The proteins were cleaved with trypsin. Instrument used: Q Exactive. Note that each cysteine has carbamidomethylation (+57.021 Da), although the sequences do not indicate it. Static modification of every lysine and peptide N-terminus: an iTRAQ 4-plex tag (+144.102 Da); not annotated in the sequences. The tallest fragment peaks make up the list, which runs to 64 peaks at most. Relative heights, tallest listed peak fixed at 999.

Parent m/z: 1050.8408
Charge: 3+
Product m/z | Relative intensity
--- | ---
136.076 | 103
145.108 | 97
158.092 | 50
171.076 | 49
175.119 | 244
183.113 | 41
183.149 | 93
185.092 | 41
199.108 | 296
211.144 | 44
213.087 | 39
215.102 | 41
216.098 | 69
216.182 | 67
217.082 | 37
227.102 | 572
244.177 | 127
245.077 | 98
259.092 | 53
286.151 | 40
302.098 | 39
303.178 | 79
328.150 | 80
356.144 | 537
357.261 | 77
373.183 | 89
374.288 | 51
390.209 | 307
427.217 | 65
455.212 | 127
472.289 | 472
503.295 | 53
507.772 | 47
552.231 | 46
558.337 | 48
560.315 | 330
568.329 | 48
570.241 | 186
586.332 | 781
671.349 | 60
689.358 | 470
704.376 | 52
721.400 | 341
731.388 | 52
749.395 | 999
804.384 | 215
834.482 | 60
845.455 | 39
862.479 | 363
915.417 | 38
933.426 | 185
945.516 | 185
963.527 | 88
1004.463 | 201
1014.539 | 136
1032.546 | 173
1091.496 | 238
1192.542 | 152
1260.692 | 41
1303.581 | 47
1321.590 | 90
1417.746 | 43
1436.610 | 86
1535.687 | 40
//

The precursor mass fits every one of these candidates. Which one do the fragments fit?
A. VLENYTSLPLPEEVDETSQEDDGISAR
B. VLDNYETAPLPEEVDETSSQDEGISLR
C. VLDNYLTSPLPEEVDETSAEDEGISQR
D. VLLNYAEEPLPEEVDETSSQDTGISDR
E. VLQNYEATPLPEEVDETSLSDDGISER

C, VLDNYLTSPLPEEVDETSAEDEGISQR. Ion types: b and y; matched: 4 for A, 6 for B, 22 for C, 3 for D and 3 for E.

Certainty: almost certain, 99%
Identified fragments:
136.076: immonium Y
145.108: tag ion
158.092: y1-NH3+
175.119: y1+
183.149: int. PL-CO
185.092: int. SP
199.108: int. PE-CO
211.144: int. PL
215.102: int. VD
216.098: int. SQ
216.182: a1+
217.082: int. DE-CO
227.102: int. PE
244.177: b1+
245.077: int. DE
259.092: int. EE
286.151: y2-NH3+
302.098: int. DEG
303.178: y2+
356.144: int. PEE
357.261: b2+
373.183: y3-NH3+
390.209: y3+
455.212: int. PEEV
472.289: b3+
503.295: y4+
558.337: a4+
560.315: y5+
570.241: int. PEEVD
586.332: b4+
671.349: y6-H2O+
689.358: y6+
721.400: a5+
731.388: b5-H2O+
749.395: b5+
804.384: y7+
834.482: a6+
845.455: b6-NH3+
862.479: b6+
915.417: y8-H2O+
933.426: y8+
945.516: b7-H2O+
963.527: b7+
1004.463: y9+
1032.546: b8-H2O+
1091.496: y10+
1192.542: y11+
1260.692: b10+
1303.581: y12-H2O+
1321.590: y12+
1436.610: y13+
1535.687: y14+